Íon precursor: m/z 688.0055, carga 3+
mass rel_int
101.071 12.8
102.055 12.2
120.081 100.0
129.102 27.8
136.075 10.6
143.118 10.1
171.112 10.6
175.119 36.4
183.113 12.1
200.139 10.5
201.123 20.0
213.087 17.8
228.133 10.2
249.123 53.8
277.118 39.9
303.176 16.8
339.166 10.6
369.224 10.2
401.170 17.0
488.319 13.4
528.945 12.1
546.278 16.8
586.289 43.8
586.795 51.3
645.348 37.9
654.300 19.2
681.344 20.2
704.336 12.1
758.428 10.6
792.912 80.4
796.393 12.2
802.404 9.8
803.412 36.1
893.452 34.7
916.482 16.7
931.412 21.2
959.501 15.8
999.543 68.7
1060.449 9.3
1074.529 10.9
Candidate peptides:
1. FESNPTSDGKPVDAESLLR	0.90
Precursor error: -3.3 ppm
Bond coverage: 5 of 18
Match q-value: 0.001
Fragment ions: y1 at 175.119; y4 at 488.319; y9 at 999.543; y15²⁺ at 792.912; y17²⁺ at 893.452; b2 at 277.118; a2 at 249.123; internal SL-H2O at 183.113; internal SL at 201.123; imm E at 102.055; imm F at 120.081

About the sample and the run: This sample is of Marchantia polymorpha origin. The digesting enzyme was trypsin. Acquisition: HCD on Q Exactive Plus.